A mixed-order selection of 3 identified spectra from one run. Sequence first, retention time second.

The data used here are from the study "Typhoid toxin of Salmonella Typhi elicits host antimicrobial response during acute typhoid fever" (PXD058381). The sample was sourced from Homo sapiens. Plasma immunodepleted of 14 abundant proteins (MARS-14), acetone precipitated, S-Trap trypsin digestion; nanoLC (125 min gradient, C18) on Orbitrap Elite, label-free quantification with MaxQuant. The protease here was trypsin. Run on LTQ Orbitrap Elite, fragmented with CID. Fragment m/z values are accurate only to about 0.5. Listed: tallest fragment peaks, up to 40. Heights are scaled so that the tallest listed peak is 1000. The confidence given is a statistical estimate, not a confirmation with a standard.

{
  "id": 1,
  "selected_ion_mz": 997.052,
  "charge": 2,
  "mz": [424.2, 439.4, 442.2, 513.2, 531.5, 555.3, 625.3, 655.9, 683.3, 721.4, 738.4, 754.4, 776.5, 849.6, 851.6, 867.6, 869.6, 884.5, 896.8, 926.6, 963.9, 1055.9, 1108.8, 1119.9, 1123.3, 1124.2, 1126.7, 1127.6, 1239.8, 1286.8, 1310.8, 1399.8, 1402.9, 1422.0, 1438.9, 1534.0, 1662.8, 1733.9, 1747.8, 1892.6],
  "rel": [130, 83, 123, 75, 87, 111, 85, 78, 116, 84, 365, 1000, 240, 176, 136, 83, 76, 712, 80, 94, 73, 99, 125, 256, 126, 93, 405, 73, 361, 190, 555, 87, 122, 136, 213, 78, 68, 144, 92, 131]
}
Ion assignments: b_7+ 754.4, y_8+ 884.5, y_12+ 1310.8, y_10+ 1126.7, y_11+ 1239.8, y_14++ 776.5, y_13+ 1438.9, b_8-H2O+ 849.6, b_16+ 1733.9, b_4-H2O+ 424.2, b_4+ 442.2, b_6+ 683.3, b_5+ 555.3, y_17++ 926.6, y_12++ 655.9, y_16++ 869.6, y_5-H2O+ 513.2, y_10+ isotope 1127.6, b_15+ 1662.8
Peptide: [Formyl]-LNGEIQALELPQKAEALK
Estimated confidence: high
Also possible: none found
tR = 93.0 min

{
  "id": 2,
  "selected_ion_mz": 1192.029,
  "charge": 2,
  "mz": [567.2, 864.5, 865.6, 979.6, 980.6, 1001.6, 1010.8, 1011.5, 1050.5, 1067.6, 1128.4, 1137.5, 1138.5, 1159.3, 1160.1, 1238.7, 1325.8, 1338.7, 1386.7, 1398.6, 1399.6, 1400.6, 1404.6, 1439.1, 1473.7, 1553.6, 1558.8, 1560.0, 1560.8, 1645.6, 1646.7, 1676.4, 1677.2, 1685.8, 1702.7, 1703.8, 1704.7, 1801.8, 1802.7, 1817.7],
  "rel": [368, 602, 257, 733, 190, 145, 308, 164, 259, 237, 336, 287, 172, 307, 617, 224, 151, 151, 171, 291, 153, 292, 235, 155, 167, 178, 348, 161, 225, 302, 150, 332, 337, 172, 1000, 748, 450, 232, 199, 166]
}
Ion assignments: y_15+ 1702.7, y_15+ isotope 1703.8, y_8+ 979.6, y_7+ 864.5, y_4+ 567.2, y_13+ 1558.8, y_18++ 1010.8, y_14+ 1645.6, y_12+ 1398.6, y_10+ 1137.5, y_9+ 1050.5, y_7+ isotope 865.6, b_13+ 1404.6, y_16+ 1801.8, y_11+ 1238.7, y_16+ isotope 1802.7, y_8+ isotope 980.6, y_15-NH3+ 1685.8, y_10+ isotope 1138.5, b_13-H2O+ 1386.7, y_12+ isotope 1399.6, y_14+ isotope 1646.7, y_18-H2O++ 1001.6
Peptide: SYLSMVGSC[Carbamidomethyl]C[Carbamidomethyl]TSAS[Formyl]PTVC[Carbamidomethyl]FLK
Estimated confidence: high
Also possible: none found
tR = 90.3 min

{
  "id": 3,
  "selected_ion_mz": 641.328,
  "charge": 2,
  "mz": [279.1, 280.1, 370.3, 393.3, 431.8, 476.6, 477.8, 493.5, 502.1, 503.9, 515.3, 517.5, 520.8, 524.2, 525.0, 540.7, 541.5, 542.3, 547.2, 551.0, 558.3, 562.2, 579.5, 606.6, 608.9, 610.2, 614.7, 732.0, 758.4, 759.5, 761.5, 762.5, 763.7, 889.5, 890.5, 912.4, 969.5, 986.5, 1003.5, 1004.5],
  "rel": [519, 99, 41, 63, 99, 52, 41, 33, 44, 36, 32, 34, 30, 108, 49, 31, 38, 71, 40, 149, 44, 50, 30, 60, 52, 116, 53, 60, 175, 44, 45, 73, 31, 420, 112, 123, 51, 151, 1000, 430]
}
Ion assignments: b_9+ 1003.5, y_2+ 279.1, b_9+ isotope 1004.5, b_8+ 889.5, b_7+ 758.4, b_9-NH3+ 986.5, b_10++ 551.0, y_8+ 912.4, b_8+ isotope 890.5, y_4+ 524.2, y_3+ 393.3, b_7+ isotope 759.5, b_5+ 558.3, b_3+ 370.3
Peptide: KLQSTTVMNPY
Estimated confidence: very high
Also possible: none found
tR = 39.2 min